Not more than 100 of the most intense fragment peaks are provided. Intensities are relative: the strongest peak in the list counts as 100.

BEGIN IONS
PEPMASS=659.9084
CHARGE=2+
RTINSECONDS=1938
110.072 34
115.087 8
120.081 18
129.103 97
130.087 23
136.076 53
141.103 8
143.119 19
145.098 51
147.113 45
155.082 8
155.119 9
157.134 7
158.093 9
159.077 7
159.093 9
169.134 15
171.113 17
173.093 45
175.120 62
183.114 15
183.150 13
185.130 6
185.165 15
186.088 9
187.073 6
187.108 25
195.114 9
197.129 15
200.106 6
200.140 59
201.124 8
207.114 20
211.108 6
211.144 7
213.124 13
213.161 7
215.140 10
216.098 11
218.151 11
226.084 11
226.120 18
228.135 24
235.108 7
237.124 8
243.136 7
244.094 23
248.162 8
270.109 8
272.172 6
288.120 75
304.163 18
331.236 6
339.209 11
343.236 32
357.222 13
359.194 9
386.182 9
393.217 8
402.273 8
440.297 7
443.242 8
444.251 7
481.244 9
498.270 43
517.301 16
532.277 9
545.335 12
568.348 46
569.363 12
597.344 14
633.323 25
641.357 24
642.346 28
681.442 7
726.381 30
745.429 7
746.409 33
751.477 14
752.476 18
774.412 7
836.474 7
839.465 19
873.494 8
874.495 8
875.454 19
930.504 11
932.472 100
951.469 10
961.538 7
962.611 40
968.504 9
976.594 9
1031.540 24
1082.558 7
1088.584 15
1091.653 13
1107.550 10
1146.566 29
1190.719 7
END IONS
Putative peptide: KVEPIALPQPVK
Confidence: highly likely
Theoretical neutral mass: 1317.8020 Da
Backbone bonds with an ion: 8 of 11
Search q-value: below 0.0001
Fragment ions:
mz,ion
129.103,y1-H2O
130.087,y1-NH3
147.113,y1
211.144,b2-NH3
339.209,b3-H2O
343.236,y3
568.348,y5
681.442,y6
751.477,b7
752.476,y7
962.611,y9
976.594,b9
1091.653,y10
1190.719,y11
Likely also present: TADVGELTVEER, charge 2, m/z 659.83; its peaks: b2 173.093, y1 175.120, b3 288.120, y2 304.163, y4 532.277, y5 633.323, y6 746.409, y7 875.454, y8 932.472, y9 1031.540, y10 1146.566

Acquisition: Enzymatic digestion was performed using trypsin. Fragmentation = HCD.